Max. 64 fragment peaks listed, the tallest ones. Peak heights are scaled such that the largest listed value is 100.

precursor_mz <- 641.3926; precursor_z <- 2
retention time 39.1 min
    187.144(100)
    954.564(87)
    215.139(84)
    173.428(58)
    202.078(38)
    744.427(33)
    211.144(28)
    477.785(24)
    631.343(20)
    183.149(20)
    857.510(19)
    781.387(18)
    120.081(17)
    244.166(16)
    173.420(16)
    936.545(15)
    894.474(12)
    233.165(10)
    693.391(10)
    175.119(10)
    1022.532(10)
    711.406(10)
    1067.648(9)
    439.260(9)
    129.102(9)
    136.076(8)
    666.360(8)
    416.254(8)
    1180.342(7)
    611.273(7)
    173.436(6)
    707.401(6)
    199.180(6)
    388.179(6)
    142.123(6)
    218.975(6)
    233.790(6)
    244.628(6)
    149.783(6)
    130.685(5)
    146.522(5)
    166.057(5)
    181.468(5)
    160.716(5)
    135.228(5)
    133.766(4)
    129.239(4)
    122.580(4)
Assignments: y2 at 244.166; y4 at 416.254; y6 at 631.343; y7 at 744.427; y8 at 857.510; y9 at 954.564; y9++ at 477.785; y10 at 1067.648; b2 at 215.139; y1-H2O at 129.102; y9-H2O at 936.545; a2 at 187.144; IP-CO internal at 183.149; IP internal at 211.144
Shortlist:
  TIIPLISQATPK 0.99
Theoretical neutral mass: 1280.7704 Da; Bonds covered: 7 of 11; Neutral mass: 1280.771 Da

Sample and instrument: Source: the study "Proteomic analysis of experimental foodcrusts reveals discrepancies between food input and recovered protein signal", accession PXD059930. Salmon, beef fat and beetroot were mixed in 20% steps (21 mixtures), cooked repeatedly in ceramic vessels and the charred foodcrust was sampled after the 1st, 5th and 9th cooking and after 52 days of burial. Proteomics tested how well the recovered proteins reflect the food input. This deposit holds a few food reference runs and a foodcrust run. Foodcrust extracted in 6 M GuHCl, reduced/alkylated (TCEP/CAA), SP3 bead clean-up, trypsin digestion, C18 ZipTip desalting; nanoLC C18 on Orbitrap Fusion, positive mode DDA top12, HCD. enzyme=trypsin. Data were collected with HCD fragmentation on Orbitrap Fusion.